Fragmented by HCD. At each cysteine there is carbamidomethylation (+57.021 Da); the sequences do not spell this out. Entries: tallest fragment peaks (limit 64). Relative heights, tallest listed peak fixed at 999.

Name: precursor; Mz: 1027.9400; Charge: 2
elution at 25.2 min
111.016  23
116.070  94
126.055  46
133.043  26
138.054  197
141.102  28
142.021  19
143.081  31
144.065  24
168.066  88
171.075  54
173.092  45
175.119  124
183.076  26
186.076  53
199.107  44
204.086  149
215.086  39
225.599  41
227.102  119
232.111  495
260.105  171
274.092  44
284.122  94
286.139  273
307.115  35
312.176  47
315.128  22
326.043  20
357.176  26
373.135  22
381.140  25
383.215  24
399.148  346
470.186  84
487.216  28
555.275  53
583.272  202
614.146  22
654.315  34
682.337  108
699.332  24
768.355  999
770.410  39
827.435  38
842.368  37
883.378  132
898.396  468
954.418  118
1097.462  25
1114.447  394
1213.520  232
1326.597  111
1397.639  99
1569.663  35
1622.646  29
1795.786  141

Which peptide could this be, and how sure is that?
CVPEGDALVCADPCQAHR (strong, 90%)

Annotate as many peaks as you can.
| m/z | ion |
|---|---|
| 175.119 | y1 |
| 312.176 | y2 |
| 383.215 | y3 |
| 768.355 | y6 |
| 883.378 | y7 |
| 954.418 | y8 |
| 1114.447 | y9 |
| 1213.520 | y10 |
| 1326.597 | y11 |
| 1397.639 | y12 |
| 699.332 | y12^2+ |
| 1569.663 | y14 |
| 1795.786 | y16 |
| 898.396 | y16^2+ |
| 260.105 | b2 |
| 842.368 | b8 |
| 133.043 | a1 |
| 232.111 | a2 |
| 199.107 | PE-CO internal |
| 227.102 | PE internal |
| 284.122 | PEG internal |
| 357.176 | GDAL internal |
| 373.135 | EGDA internal |
| 399.148 | PEGD internal |
| 470.186 | PEGDA internal |
| 583.272 | PEGDAL internal |

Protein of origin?
Uromodulin (UMOD, P07911), residues 161 to 178.

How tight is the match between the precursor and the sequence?
A theoretical m/z of 1027.9457 puts the error at -5.5 ppm.

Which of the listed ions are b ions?
b2 and b8.

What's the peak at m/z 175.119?
m/z 175.119: y1, the last residue (R), charge 1+.